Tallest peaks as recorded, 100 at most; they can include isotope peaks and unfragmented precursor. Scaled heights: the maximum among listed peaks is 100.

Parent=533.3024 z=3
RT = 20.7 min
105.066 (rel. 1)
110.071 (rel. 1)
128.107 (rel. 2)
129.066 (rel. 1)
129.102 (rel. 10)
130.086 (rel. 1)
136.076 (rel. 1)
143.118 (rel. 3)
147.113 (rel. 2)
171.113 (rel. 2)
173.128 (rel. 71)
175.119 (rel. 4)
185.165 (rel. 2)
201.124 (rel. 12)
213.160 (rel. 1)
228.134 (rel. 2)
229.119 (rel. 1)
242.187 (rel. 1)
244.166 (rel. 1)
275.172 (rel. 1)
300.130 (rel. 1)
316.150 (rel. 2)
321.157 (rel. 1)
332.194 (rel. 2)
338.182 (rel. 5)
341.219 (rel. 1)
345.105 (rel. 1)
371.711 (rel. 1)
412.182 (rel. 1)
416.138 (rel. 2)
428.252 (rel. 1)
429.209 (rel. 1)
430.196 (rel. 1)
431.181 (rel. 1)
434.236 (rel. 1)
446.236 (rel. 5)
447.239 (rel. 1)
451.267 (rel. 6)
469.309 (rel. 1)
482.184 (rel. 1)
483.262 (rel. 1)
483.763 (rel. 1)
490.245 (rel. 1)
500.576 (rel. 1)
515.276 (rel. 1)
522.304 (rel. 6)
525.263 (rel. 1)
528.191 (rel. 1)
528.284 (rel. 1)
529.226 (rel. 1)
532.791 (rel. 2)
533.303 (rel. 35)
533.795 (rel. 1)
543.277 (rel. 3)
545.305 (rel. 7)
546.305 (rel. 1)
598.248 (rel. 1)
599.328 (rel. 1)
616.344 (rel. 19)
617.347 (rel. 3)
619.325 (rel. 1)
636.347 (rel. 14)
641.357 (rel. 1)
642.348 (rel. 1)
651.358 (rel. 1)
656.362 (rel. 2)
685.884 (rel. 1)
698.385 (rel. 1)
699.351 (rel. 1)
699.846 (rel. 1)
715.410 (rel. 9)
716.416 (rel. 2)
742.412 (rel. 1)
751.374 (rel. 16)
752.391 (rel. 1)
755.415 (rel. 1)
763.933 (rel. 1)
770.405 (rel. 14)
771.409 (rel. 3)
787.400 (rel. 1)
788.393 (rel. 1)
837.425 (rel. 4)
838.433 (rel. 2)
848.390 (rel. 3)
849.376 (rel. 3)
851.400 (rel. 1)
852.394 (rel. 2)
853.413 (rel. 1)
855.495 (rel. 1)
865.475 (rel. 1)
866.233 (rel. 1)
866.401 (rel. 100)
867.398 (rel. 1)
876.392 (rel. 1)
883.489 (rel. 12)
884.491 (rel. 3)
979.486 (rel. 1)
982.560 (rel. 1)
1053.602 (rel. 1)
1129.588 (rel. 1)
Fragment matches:
  147.113 y1 +K
  275.172 y2 +Q
  332.194 y3 +G
  446.236 y4 +N
  545.305 y5 +V
  616.344 y6 +A
  715.410 y7 +V
  1129.588 y11
  685.884 y13(2+) +LK
  763.933 y15(2+) +GV
  129.066 b2 +AG
  228.134 b3 +V
  341.219 b4 +L
  469.309 b5 +K
  641.357 b7 +GD
  770.405 b8 +E
  883.489 b9 +I
  982.560 b10 +V
  1053.602 b11 +A
  129.102 y1-H2O
  130.086 y1-NH3
  429.209 y4-NH3
  698.385 y7-NH3
  755.415 y15-NH3(2+)
  752.391 b8-H2O
  865.475 b9-H2O
  742.412 a8
  855.495 a9
  533.303 precursor(3+)
  300.130 int NGQ
  430.196 int KGDE
  447.239 y4 13C
  546.305 y5 13C
  617.347 y6 13C
  716.416 y7 13C
  771.409 b8 13C
  884.491 b9 13C
Putative peptide: AGVLKGDEIVAVNGQK
Estimated probability: 99%
Calculated mass: 1596.8835 Da
Mass error: +1.2 ppm
Explained intensity: 33%
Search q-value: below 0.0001
Protein: Zinc metalloprotease (Celly_1636, F0RAB6)
Location: 233-248
Taxon: Cellulophaga lytica
Order not shown by the fragments: G6-D7

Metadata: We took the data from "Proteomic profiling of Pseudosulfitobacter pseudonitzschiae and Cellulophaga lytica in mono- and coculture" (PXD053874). The study's record names Cellulophaga lytica and Pseudosulfitobacter pseudonitzschiae. Cells harvested from RMAR agar plates, lysed in SDS/DTT buffer by sonication, digested using protein aggregation capture on microparticles; nano-LC (nLC1000) Orbitrap Exploris 480 data-dependent MS/MS, label-free quantification with MaxQuant. Peptides were generated by digestion with trypsin. Fragmentation was carried out by HCD, with Orbitrap Exploris 480 as the instrument.